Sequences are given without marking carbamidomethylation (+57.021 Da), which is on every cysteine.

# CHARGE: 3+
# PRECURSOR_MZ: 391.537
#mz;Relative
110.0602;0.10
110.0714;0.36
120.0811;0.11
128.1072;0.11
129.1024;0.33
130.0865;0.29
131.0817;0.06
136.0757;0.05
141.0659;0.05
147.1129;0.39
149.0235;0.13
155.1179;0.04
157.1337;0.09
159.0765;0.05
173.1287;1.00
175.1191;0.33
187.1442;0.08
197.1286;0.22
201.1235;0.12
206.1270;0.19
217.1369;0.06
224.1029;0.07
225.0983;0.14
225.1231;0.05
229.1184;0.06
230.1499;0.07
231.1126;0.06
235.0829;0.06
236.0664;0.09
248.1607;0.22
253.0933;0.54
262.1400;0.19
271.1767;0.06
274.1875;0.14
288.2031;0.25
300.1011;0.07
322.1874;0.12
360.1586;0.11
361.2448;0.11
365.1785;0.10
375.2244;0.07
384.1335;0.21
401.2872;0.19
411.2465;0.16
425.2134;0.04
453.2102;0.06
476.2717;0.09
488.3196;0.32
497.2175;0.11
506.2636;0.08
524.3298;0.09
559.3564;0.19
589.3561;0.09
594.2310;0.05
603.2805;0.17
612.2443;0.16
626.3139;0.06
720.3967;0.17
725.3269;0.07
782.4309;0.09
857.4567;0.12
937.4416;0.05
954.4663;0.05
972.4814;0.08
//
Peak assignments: [(147.1129, "y(1)+ +K"), (248.1607, "y(2)+ +T"), (361.2448, "y(3)+ +L"), (476.2717, "y(4)+ +D"), (589.3561, "y(5)+ +I"), (720.3967, "y(6)+ +M"), (857.4567, "y(7)+ +H"), (972.4814, "y(8)+ +D"), (201.1235, "b(2)+ +SI"), (453.2102, "b(4)+ +DH"), (129.1024, "y(1)-H2O+"), (130.0865, "y(1)-NH3+"), (230.1499, "y(2)-H2O+"), (954.4663, "y(8)-H2O+"), (173.1287, "a(2)+"), (425.2134, "a(4)+"), (360.1586, "internal-MID"), (384.1335, "internal-DHM"), (497.2175, "internal-IDHM"), (110.0714, "immonium H")]
Best candidate: SIDHMIDLTK, probability 0.99
PTMs: none; Chemical formula: C50H85N13O17S; Explained intensity: 43%; Bonds covered: 8 of 9; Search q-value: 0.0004; Stretches of unproven order: S1-I2

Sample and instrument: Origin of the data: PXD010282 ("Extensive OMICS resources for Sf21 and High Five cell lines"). Organisms in this study: Spodoptera frugiperda and Trichoplusia ni. Conditions of this sample: strain: Sf21; material: cells; extract: tryptic peptides, high pH reversed-phase prefractionated; method: MaxQuant Andromeda peak list, HCD FTMS. The protease here was trypsin. Fragment m/z values are singly charged equivalents where a charge could be assigned, and as recorded otherwise.